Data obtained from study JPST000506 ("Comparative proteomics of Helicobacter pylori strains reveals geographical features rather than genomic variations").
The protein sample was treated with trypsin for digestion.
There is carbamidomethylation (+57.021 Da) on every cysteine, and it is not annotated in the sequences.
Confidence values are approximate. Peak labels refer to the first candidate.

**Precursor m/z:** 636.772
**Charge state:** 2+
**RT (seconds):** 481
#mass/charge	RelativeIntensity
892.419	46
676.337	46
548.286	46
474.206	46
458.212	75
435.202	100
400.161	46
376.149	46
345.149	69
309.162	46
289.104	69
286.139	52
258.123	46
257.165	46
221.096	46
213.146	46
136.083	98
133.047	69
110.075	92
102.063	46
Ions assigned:
ion	m/z
y3	435.202
y4	548.286
y7	892.419
Rank 1: YGCSEQLCQK (firm, 99%)
PTMs: only the fixed ones
Molecular formula: C51H81N15O19S2
Theoretical neutral mass: 1271.5275 Da
Measured neutral mass: 1271.529 Da